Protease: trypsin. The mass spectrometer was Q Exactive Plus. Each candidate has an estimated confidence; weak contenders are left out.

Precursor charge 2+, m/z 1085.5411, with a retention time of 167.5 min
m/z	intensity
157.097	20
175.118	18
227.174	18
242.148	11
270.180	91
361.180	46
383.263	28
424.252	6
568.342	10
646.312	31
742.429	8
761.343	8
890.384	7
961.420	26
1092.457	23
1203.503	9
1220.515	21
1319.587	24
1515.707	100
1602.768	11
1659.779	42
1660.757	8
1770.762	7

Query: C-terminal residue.
Arginine, i.e. R.

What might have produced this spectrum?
{"(carb)-IILQGSPVVQMAEDAVDGER": 0.90}

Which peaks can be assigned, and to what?
175.118 y1 | 361.180 y3 | 646.312 y6 | 761.343 y7 | 890.384 y8 | 961.420 y9 | 1092.457 y10 | 1220.515 y11 | 1319.587 y12 | 1515.707 y14 | 157.097 b1 | 270.180 b2 | 383.263 b3 | 568.342 b5 | 1203.503 y11-17 | 227.174 int. IL | 242.148 int. LQ | 424.252 int. PVVQ

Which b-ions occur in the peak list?
b1, b2, b3 and b5.

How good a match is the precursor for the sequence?
The theoretical m/z is 1085.5441, which gives an error of -2.7 ppm.